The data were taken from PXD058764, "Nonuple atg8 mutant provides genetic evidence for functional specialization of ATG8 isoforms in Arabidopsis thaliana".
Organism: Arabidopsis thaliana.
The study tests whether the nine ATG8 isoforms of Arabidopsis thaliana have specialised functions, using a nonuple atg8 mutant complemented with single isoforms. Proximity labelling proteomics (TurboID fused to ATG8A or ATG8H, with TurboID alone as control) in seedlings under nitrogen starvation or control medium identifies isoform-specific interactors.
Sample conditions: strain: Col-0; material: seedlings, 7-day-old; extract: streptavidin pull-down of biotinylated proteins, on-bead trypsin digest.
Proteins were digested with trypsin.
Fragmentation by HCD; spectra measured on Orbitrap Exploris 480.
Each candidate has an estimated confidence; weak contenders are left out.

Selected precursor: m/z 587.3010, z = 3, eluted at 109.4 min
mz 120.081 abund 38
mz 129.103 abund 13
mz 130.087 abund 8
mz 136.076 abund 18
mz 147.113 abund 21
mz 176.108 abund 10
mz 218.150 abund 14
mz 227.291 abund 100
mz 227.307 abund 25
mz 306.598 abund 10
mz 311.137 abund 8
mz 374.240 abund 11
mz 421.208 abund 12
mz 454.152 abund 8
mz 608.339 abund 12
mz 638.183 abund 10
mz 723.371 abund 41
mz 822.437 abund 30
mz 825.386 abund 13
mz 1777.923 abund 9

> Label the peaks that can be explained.
m/z 147.11: y1+ +K
m/z 218.15: y2+ +A
m/z 374.24: y4+ +GV
m/z 608.34: y6+ +AY
m/z 723.37: y7+ +D
m/z 822.44: y8+ +V
m/z 421.21: b4+
m/z 825.39: b7+ +FQE
m/z 129.10: y1-H2O+
m/z 130.09: y1-NH3+
m/z 120.08: immonium F
m/z 136.08: immonium Y

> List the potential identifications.
FTTAFQEIVDAYGVAK [firm]

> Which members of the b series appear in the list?
b4 and b7.

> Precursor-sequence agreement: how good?
By calculation the m/z is 587.3016, which means an error of -1.0 ppm.